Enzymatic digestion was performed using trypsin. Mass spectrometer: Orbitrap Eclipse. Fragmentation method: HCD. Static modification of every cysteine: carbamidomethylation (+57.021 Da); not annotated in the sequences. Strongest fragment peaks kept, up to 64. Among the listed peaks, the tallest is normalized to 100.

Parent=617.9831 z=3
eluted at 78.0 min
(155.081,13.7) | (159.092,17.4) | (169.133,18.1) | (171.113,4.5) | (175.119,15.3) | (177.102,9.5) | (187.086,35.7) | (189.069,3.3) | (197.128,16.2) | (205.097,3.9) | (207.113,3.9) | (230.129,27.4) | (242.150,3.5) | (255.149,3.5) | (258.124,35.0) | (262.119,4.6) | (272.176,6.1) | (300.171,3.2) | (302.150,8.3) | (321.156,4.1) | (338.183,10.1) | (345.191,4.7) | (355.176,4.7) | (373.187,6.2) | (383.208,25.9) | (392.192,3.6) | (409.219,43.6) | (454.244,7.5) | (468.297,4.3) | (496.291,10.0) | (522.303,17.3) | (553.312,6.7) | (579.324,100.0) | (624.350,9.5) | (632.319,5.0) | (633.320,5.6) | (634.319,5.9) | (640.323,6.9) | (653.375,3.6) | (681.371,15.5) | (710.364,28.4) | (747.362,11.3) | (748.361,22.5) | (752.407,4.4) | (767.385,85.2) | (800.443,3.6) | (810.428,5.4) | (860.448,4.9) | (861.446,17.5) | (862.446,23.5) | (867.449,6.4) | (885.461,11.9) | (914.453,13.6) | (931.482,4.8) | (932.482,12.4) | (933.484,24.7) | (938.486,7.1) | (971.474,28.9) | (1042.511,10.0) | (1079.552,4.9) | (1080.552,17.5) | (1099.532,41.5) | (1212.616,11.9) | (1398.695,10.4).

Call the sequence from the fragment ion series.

Charge 3+ and m/z 617.9831 put the neutral mass of the precursor at 1850.927 Da.

y series read C-terminus first; origin at water plus a proton (19.018):
y1 175.119: +156.101 = R
y2 338.183: +163.064 = Y
y3 409.219: +71.036 = A
y4 522.303: +113.084 = L/I
y5 579.324: +57.021 = G
y6 710.364: +131.040 = M
y7 767.385: +57.021 = G
y8 914.453: +147.068 = F
y9 971.474: +57.021 = G
y10 1042.511: +71.037 = A
y11 1099.532: +57.021 = G
y12 1212.616: +113.084 = L/I
y13 1398.695: +186.079 = W
From the end of the y ladder to the whole peptide (MH+): 453.24 = an unassigned stretch

The b series is read from the N-terminus and starts from a proton (1.007):
b2 258.124: +257.117 = a gap that may be A + W, or E + Q (this step gives no order)
b3 355.176: +97.052 = P
b4 454.244: +99.068 = V
b5 640.323: +186.079 = W
b7 810.428: +170.105 = a gap that may be A + V, or G + L/I (this step gives no order)
b? 938.486: +128.058 = a gap that may be Q, or A + G (this step gives no order)

So far the sequence reads [257.117]PVWLGAGFGMGLAYR, with masses in place of the unread parts. L stands for leucine or isoleucine, which have the same mass.

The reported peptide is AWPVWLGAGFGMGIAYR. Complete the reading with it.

257.117 Da is AW, whose residues add up to 257.116.
Peptide mass: 1850.929 Da (calculated).

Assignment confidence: 99%
Fragment ions: W immonium at 159.092; internal PV-28 at 169.133; internal LG at 171.113; y1 at 175.119; internal GF-28 at 177.102; internal GM at 189.069; internal PV at 197.128; internal GF at 205.097; a2 at 230.129; internal LGA at 242.150; b2 at 258.124; internal GFG at 262.119; internal WL-28 at 272.176; internal WL at 300.171; internal MGI at 302.150; y2-17 at 321.156; y2 at 338.183; b3 at 355.176; internal MGIA at 373.187; internal WPV at 383.208; y3-17 at 392.192; y3 at 409.219; b4 at 454.244; internal PVWL at 496.291; y4 at 522.303; internal PVWLG at 553.312; y5 at 579.324; internal PVWLGA at 624.350; b5 at 640.323; y6 at 710.364; y7 at 767.385; b7 at 810.428; y8 at 914.453; b9 at 938.486; y9 at 971.474; y10 at 1042.511; y11 at 1099.532; y12 at 1212.616; y13 at 1398.695